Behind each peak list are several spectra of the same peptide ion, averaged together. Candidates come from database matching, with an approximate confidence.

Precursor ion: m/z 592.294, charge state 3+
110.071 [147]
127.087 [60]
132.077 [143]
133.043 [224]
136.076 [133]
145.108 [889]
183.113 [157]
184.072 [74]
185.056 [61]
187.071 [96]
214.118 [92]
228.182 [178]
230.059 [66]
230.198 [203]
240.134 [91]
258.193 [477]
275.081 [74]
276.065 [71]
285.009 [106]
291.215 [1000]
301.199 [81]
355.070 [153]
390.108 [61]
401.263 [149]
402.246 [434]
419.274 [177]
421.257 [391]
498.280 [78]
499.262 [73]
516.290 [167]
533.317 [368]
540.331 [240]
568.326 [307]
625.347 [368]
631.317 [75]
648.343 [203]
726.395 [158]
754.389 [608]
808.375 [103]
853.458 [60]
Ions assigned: 291.215 is y1 | 419.274 is y2 | 533.317 is y3 | 648.343 is y4 | 808.375 is y5 | 258.193 is b1 | 421.257 is b2 | 568.326 is b3 | 625.347 is b4 | 754.389 is b5 | 853.458 is b6 | 401.263 is y2-H2O | 402.246 is y2-NH3 | 516.290 is y3-NH3 | 631.317 is y4-NH3 | 230.198 is a1 | 540.331 is a3 | 726.395 is a5 | 187.071 is internal-GE | 214.118 is internal-VN | 275.081 is internal-NC[Carbamidomethyl] | 276.065 is internal-C[Carbamidomethyl]D | 390.108 is internal-NC[Carbamidomethyl]D | 133.043 is immonium C(cam) | 136.076 is immonium Y | 145.108 is intact tag
Best hit: [iTRAQ4plex]-IYFGEVNC[Carbamidomethyl]DNQK[iTRAQ4plex] - 99%
Formula: C72[13C]6H119N19[15N]2O24S
Monoisotopic mass: 1773.8600 Da
Matched intensity: 83%
Order taken from the database: none

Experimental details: Species of origin: Plasmodium falciparum. Frag. method: HCD.